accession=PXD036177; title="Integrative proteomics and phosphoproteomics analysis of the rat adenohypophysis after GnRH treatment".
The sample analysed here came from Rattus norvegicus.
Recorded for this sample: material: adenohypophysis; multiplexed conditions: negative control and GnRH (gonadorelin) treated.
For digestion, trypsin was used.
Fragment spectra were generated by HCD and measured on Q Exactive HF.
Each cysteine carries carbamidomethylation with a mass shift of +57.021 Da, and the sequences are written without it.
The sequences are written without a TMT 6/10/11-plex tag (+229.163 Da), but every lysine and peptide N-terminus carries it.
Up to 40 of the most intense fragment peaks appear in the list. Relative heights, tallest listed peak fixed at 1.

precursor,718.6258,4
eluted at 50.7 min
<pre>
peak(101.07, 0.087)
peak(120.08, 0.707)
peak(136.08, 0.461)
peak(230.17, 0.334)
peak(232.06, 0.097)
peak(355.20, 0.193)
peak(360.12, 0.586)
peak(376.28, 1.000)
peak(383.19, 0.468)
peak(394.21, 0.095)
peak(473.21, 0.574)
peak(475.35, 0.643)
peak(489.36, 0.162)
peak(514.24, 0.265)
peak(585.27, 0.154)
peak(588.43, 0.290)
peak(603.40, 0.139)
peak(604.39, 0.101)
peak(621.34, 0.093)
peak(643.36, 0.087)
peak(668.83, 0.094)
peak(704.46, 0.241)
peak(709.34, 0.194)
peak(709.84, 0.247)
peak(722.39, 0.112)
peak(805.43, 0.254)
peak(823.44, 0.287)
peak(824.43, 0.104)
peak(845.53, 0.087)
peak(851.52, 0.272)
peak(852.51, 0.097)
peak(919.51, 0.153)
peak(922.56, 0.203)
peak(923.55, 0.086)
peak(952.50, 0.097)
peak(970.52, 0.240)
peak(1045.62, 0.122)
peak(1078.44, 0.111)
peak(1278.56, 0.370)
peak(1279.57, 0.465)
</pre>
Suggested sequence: DYLTTFYSFDSGTVAEQEIVK
Match confidence: 0.90
Modifications: only the fixed ones | Precursor error: +3.8 ppm | Matched intensity: 47% | Bond coverage: 9 of 20 | Neutral mass: 2870.474 Da
Annotated peaks:
- 101.07: Q immonium
- 120.08: F immonium
- 136.08: Y immonium
- 230.17: whole tag
- 376.28: y1
- 475.35: y2
- 588.43: y3
- 621.34: b3
- 643.36: y10-NH3++
- 722.39: b4
- 805.43: b5-H2O
- 823.44: b5
- 845.53: y5
- 952.50: b6-H2O
- 970.52: b6
- 1045.62: y7